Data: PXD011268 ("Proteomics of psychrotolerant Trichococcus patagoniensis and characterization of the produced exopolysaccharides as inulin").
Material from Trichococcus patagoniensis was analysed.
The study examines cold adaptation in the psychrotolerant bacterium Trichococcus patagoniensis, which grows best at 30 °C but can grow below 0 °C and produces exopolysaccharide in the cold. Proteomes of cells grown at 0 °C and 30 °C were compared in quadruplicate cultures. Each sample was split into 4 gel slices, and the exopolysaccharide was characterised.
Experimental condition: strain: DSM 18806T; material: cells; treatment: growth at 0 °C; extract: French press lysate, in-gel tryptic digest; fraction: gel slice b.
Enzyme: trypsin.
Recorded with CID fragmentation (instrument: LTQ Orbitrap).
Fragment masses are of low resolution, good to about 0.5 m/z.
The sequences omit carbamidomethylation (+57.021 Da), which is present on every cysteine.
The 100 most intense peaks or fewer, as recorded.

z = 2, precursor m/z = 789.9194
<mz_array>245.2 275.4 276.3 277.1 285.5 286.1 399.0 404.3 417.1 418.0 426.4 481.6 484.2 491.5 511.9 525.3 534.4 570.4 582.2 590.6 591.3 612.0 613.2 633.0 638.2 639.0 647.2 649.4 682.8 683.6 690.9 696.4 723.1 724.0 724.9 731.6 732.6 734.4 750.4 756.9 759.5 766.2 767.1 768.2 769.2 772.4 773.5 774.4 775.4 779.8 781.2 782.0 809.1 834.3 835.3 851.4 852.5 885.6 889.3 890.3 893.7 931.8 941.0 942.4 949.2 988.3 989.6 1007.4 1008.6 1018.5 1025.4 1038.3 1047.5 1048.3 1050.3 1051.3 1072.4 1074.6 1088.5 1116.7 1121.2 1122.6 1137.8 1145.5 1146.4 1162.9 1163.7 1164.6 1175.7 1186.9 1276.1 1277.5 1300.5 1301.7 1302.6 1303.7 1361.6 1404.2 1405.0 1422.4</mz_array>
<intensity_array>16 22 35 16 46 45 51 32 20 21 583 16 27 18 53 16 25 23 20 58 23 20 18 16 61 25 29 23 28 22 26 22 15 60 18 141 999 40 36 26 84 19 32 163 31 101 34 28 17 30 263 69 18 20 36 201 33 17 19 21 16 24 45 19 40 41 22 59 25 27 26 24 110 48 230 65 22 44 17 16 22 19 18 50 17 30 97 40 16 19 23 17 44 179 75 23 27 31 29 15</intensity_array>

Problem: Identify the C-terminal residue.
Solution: R, arginine.

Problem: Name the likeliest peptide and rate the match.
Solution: DVALITDGRFSGATR
Reliability: high, 99%

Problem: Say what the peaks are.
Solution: 638.2 y6 | 851.4 y8 | 426.4 y8++ | 732.6 y14++ | 286.1 b3 | 399.0 b4 | 834.3 y8-NH3 | 949.2 y9-NH3 | 1050.3 y10-NH3 | 768.2 b8-NH3 | 484.2 a5 | 639.0 y6 isotope | 769.2 b8-NH3 isotope | 852.5 y8 isotope | 1051.3 y10-NH3 isotope

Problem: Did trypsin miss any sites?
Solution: 1, on the C-terminal side of R9.